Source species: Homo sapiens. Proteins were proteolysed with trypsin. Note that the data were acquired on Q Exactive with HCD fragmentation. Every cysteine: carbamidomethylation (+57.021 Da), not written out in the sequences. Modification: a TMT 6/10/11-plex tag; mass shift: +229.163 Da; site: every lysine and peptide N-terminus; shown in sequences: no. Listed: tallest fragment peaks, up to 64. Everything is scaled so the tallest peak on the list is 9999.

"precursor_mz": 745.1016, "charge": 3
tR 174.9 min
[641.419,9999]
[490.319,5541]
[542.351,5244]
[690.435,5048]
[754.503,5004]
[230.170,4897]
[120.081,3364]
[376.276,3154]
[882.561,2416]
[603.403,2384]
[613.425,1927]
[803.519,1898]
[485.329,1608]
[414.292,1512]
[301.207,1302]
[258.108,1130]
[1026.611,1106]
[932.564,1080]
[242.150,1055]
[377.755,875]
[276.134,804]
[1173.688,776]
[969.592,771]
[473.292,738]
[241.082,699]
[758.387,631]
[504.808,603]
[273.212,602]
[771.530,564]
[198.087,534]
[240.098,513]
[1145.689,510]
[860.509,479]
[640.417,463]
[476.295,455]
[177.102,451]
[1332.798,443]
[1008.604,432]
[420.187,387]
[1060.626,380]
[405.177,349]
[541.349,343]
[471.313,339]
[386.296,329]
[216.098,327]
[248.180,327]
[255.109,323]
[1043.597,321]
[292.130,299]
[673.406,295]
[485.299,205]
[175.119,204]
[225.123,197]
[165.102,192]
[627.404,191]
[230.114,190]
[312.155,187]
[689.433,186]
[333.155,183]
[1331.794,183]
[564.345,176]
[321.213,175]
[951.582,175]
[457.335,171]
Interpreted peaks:
* 376.276 = y1 +K
* 490.319 = y2 +N
* 603.403 = y3 +L
* 690.435 = y4 +S
* 803.519 = y5 +L
* 932.564 = y6 +E
* 1060.626 = y7 +Q
* 301.207 = b1 +A
* 414.292 = b2 +L
* 485.329 = b3 +A
* 542.351 = b4 +G
* 641.419 = b5 +V
* 754.503 = b6 +L
* 882.561 = b7 +Q
* 969.592 = b8 +S
* 1026.611 = b9 +G
* 1173.688 = b10 +F
* 473.292 = y2-NH3
* 673.406 = y4-NH3
* 1043.597 = y7-NH3
* 951.582 = b8-H2O
* 1008.604 = b9-H2O
* 273.212 = a1
* 386.296 = a2
* 457.335 = a3
* 613.425 = a5
* 1145.689 = a10
* 198.087 = int(QS-H2O)
* 216.098 = int(QS)
* 230.114 = int(QE-CO)
* 240.098 = int(QE-H2O)
* 242.150 = int(LQ)
* 258.108 = int(QE)
* 276.134 = int(FQ)
* 292.130 = int(SGF)
* 333.155 = int(GFQ)
* 405.177 = int(FQE)
* 420.187 = int(QSGF)
* 120.081 = Imm-F
* 230.170 = whole tag
Best candidate: ALAGVLQSGFQELSLNK
Certainty: 99%
Modifications: only the fixed ones
Molecular formula: C95[13C]8H171N23[15N]2O29
Theoretical neutral mass: 2232.2884 Da
Precursor error: -2.4 ppm
Explained intensity: 89%
Protein's organism: Homo sapiens
Measured neutral mass: 2232.283 Da
Order not shown by the fragments: none